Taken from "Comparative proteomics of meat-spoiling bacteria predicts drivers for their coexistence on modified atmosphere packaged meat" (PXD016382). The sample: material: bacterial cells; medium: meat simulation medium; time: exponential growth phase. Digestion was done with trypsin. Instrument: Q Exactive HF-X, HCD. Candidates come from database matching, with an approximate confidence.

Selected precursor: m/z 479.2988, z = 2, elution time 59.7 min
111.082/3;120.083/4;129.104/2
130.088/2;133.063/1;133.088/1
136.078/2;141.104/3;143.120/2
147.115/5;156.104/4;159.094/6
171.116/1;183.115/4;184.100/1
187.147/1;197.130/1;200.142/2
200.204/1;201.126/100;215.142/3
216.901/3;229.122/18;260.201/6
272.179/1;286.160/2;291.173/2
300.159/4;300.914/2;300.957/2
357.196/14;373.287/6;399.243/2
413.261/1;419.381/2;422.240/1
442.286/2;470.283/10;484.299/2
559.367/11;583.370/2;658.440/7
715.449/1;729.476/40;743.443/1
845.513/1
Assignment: DIAVWLLK [99%]
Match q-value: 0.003; Precursor neutral mass: 956.583 Da; Peptide ends: one end was not made by the enzyme; Residues whose order the peaks leave open: D1-I2
Fragment assignments: {"129.104": "y1-H2O", "130.088": "y1-NH3", "143.120": "int(AV-CO)", "147.115": "y1", "159.094": "imm W", "171.116": "int(AV)", "201.126": "a2", "229.122": "b2", "260.201": "y2", "286.160": "int(VW)", "300.159": "b3", "357.196": "int(AVW)", "373.287": "y3", "399.243": "int(VWL)", "413.261": "int(WLL)", "470.283": "int(IAVW)", "559.367": "y4", "658.440": "y5", "729.476": "y6"}